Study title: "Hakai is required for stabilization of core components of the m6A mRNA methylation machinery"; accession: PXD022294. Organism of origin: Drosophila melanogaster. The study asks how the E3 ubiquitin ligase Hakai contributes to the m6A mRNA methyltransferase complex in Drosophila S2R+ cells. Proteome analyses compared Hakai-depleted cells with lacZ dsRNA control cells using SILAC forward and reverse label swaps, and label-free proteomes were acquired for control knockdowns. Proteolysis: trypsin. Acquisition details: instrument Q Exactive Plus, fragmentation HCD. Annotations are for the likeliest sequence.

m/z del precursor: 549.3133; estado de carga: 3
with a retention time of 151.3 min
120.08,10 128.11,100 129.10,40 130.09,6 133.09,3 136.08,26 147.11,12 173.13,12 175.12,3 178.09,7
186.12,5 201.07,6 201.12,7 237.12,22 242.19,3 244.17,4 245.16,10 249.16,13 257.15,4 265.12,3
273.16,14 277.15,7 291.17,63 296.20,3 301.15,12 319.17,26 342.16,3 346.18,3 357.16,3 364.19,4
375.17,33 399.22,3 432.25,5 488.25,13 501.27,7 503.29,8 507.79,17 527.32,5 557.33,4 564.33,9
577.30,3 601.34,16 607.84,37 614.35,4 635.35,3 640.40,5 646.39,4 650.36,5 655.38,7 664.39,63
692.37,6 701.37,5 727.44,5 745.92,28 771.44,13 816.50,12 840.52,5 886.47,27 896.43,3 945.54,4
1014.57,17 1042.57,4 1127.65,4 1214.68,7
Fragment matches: y1+ +K at 147.11, y2+ +C[Nethylmaleimide] at 375.17, y3+ +L at 488.25, y4+ +L at 601.34, y6+ +GI at 771.44, y7+ +D at 886.47, y8+ +K at 1014.57, y8++ at 507.79, y9+ +I at 1127.65, y9++ at 564.33, y10+ +S at 1214.68, y10++ at 607.84, y11++ +L at 664.39, y12++ +Y at 745.92, b2+ +[Acetyl]-LY at 319.17, b3+ +L at 432.25, y1-H2O+ at 129.10, y1-NH3+ at 130.09, y2-H2O+ at 357.16, y11-H2O++ at 655.38, b2-H2O+ at 301.15, b4-H2O+ at 501.27, b5-H2O+ at 614.35, a1+ at 128.11, a2+ at 291.17, LS-CO internal at 173.13, LS internal at 201.12, IK internal at 242.19, YL-CO internal at 249.16, YL internal at 277.15, YLS-H2O internal at 346.18, YLS internal at 364.19, DGIL internal at 399.22, immonium Y at 136.08
Likeliest peptide: [Acetyl]-LYLSIKDGILLC[Nethylmaleimide]K (0.80)
Neutral mass: 1644.918 Da